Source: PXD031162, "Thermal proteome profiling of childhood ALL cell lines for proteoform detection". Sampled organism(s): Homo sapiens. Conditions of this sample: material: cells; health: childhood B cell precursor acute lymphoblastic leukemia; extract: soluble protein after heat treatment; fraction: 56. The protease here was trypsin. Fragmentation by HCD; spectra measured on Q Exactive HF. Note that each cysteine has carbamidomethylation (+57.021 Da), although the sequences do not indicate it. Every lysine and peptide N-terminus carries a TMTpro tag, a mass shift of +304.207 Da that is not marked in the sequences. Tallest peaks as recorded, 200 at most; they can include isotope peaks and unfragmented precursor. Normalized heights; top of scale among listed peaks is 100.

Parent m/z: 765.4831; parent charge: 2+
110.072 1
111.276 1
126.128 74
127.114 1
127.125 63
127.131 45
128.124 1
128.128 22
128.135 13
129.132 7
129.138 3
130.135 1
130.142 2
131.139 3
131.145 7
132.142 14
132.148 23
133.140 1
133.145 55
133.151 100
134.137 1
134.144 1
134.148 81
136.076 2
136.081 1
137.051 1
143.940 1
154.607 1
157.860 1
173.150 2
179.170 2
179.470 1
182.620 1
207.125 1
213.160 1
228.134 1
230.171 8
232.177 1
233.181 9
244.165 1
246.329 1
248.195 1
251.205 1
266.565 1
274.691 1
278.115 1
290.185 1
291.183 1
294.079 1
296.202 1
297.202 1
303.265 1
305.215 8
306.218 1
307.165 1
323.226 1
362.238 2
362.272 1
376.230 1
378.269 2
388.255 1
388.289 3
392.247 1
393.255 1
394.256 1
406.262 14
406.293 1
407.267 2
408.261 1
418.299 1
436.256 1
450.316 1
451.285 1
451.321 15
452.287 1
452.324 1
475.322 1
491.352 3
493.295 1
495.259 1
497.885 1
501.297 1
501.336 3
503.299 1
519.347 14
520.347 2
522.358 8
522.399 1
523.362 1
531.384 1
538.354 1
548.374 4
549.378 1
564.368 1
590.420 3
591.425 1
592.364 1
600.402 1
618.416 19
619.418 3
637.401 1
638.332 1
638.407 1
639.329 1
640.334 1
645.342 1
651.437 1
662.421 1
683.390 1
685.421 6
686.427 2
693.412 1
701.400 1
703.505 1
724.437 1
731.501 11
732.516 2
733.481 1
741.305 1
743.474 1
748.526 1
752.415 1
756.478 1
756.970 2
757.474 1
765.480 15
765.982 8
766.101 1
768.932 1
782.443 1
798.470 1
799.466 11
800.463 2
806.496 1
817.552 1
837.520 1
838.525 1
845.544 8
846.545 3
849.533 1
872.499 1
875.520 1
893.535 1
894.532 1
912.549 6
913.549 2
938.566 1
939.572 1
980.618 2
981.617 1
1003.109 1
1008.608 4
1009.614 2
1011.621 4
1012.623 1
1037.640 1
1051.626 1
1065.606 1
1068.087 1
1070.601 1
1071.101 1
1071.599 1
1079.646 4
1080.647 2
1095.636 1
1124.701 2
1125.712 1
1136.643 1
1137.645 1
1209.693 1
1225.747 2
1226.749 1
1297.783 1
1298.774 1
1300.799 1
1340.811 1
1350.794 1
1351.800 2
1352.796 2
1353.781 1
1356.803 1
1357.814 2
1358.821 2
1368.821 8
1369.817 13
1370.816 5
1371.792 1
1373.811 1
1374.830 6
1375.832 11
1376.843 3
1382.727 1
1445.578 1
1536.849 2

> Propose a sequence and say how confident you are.
TIVINYAK
Estimated probability: 99%
Could also be: -

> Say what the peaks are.
ion	m/z
y1	451.321
y2	522.358
y3	685.421
y4	799.466
y5	912.549
y6	1011.621
y7	1124.701
b1	406.262
b2	519.347
b3	618.416
b4	731.501
b5	845.544
b6	1008.608
b7	1079.646
y4-NH3	782.443
b2-H2O	501.336
b3-H2O	600.402
a1	378.269
a2	491.352
a3	590.420
a4	703.505
a5	817.552
a6	980.618
precursor-H2O^2	756.478
precursor-NH3^2	756.970
precursor^2	765.480
int IV	213.160
int IN	228.134
int NY	278.115
immonium Y	136.076
whole tag	305.215
tag reporter	126.128
tag reporter	127.125
tag reporter	127.131
tag reporter	128.124
tag reporter	128.128
tag reporter	128.135
tag reporter	129.132
tag reporter	129.138
tag reporter	130.135
tag reporter	130.142
tag reporter	131.139
tag reporter	131.145
tag reporter	132.142
tag reporter	132.148
tag reporter	133.140
tag reporter	133.145
tag reporter	133.151
tag reporter	134.144
tag reporter	134.148
whole tag 13C	306.218
b1 13C	407.267
y1 13C	452.324
b2 13C	520.347
y2 13C	523.362
a3 13C	591.425
b3 13C	619.418
y3 13C	686.427
precursor-NH3^2 13C	757.474
precursor^2 13C	765.982
y4 13C	800.463
b5 13C	846.545
y5 13C	913.549
a6 13C	981.617
b6 13C	1009.614
y6 13C	1012.623
b7 13C	1080.647
y7 13C	1125.712

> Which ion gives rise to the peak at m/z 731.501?
The ion b4 gives the peak at m/z 731.501; it corresponds to the first 4 residues (TIVI), charge 1+.

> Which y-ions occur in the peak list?
y1, y2, y3, y4, y5, y6 and y7.

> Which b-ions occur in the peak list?
b1, b2, b3, b4, b5, b6 and b7.